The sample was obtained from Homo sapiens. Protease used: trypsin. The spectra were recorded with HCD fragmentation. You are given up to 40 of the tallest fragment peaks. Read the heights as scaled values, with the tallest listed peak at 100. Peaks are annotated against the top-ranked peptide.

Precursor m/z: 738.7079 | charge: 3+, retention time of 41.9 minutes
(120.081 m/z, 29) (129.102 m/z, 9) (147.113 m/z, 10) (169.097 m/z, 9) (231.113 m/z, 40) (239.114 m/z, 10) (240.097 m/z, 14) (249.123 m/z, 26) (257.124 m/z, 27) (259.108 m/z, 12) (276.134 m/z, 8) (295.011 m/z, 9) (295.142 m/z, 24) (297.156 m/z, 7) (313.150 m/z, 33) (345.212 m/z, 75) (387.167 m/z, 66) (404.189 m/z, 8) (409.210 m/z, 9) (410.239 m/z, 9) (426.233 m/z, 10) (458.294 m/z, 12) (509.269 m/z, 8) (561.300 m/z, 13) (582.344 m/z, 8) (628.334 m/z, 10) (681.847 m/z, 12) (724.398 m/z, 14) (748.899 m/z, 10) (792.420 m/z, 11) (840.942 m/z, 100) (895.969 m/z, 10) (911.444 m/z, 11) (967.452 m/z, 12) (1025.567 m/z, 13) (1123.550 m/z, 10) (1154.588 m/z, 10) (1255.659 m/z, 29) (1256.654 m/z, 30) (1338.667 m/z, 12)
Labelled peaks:
147.11  y1 +K
345.21  y3 +PT
458.29  y4 +I
724.40  y6 +HE
1025.57  y9 +STI
1154.59  y10 +E
1255.66  y11 +T
628.33  y11++
748.90  y13++ +QI
792.42  y14++ +S
840.94  y15++ +P
129.10  y1-H2O
410.24  y7-H2O++
895.97  y16-H2O++
259.11  b2-H2O
387.17  b3-H2O
249.12  a2
257.12  int. QQ
276.13  int. FQ
295.14  int. QPS-H2O
313.15  int. QPS
404.19  int. FQQ
426.23  int. PSQI
120.08  immonium F
1256.65  y11 isotope
Call: EFQQPSQITESTIHEIPTK selected as M+1
ID confidence: probable, 90%
Next best: n/a
Theoretical neutral mass: 2212.1012 Da | Explained intensity: 76% | Neutral mass: 2213.102 Da (M+1 peak)